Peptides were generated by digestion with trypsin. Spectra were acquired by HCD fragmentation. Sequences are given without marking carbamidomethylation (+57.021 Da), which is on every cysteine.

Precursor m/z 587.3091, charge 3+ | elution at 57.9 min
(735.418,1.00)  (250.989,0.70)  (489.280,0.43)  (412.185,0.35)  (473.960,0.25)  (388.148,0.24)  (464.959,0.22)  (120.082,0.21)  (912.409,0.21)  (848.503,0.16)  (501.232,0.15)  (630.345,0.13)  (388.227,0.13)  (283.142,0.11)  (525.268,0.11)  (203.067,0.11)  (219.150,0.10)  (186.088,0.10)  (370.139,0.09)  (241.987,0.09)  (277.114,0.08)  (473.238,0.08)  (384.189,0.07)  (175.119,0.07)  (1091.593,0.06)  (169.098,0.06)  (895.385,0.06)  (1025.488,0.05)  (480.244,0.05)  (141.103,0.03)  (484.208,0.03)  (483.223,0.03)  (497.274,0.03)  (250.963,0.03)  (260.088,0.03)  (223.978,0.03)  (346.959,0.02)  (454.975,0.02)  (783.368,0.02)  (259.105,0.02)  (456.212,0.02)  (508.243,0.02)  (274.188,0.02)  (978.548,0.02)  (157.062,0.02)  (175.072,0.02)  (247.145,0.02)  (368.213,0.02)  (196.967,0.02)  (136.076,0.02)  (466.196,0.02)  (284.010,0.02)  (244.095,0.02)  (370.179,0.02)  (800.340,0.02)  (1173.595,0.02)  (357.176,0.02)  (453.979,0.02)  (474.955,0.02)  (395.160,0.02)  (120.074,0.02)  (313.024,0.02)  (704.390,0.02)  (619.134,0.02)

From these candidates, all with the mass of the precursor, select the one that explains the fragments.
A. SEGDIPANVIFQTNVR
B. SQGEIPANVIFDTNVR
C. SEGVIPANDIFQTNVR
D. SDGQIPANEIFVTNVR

Best fit: D

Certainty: 0.99
Ions assigned: {"imm. F": 120.082, "internal PA-28": 141.103, "internal PA": 169.098, "a2": 175.072, "y1": 175.119, "internal GQ": 186.088, "b2": 203.067, "internal FV-28": 219.150, "internal NE": 244.095, "internal FV": 247.145, "b3": 260.088, "y2": 274.188, "internal PAN": 283.142, "internal NEI": 357.176, "y6^2": 368.213, "b4-18": 370.139, "b4": 388.148, "y3": 388.227, "internal PANE": 412.185, "a5": 473.238, "b5-18": 483.223, "b5-17": 484.208, "y4": 489.280, "b5": 501.232, "internal PANEI": 525.268, "y11^2": 630.345, "y6": 735.418, "b8": 783.368, "y7": 848.503, "b9-17": 895.385, "b9": 912.409, "b10": 1025.488, "y9": 1091.593}